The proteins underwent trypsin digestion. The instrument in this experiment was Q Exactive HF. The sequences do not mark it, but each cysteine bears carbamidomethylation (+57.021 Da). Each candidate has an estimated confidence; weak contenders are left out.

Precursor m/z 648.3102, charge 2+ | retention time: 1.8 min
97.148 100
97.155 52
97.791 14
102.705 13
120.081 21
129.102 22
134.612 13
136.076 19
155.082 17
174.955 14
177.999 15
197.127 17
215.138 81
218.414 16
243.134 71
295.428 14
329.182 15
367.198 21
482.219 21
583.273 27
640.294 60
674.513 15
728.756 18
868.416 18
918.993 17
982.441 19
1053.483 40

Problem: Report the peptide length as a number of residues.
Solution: Residues: 12.

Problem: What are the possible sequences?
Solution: {"LEADNIGTDGYK": 0.99}

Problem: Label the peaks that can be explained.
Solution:
129.10,y1-H2O
136.08,imm Y
215.14,a2
243.13,b2
367.20,y3
482.22,y4
583.27,y5
640.29,y6
982.44,y9
1053.48,y10

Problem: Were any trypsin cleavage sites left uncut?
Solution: None were missed.

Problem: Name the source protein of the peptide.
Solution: Uncharacterized protein (HERILL_LOCUS6160, A0A7R8UMF6, Hermetia illucens), residues 30 to 41.

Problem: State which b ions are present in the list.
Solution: b2.